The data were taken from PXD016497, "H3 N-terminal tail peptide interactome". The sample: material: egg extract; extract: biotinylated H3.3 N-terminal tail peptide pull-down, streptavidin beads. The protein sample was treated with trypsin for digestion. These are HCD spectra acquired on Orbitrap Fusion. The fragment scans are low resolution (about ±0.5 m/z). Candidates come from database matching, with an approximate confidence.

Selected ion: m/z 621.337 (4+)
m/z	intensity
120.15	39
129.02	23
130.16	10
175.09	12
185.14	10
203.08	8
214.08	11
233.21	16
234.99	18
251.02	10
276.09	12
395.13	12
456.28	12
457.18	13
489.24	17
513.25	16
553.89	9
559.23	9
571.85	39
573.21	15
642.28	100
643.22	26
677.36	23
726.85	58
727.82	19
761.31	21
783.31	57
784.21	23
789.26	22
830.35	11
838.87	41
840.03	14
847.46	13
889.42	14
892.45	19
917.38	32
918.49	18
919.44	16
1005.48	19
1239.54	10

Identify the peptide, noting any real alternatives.
RVLSGEFQIVNPHLMKDLTER, secure

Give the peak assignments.
120.15 = Imm-F, 129.02 = a(1), 175.09 = y(1), 185.14 = b(3)^2, 203.08 = y(3)^2, 395.13 = b(7)^2, 456.28 = b(4), 513.25 = b(5), 571.85 = y(9)^2, 642.28 = b(6), 643.22 = b(6) M+1, 677.36 = y(11)^2, 726.85 = y(12)^2, 761.31 = y(6), 783.31 = y(13)^2, 789.26 = b(7), 838.87 = y(14)-H2O^2 or y(14)-NH3^2, 847.46 = y(14)^2, 889.42 = a(8), 892.45 = y(7), 917.38 = b(8), 918.49 = b(8) M+1, 1005.48 = y(8), 1239.54 = y(10)

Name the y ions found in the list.
y1, y3, y6, y7, y8, y9, y10, y11, y12, y13 and y14.

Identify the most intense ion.
The m/z 642.28 peak is b(6), meaning the first 6 residues (RVLSGE), charge 1+.

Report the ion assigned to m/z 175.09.
m/z 175.09: y(1), the last residue (R), charge 1+.

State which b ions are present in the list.
b3, b4, b5, b6, b7 and b8.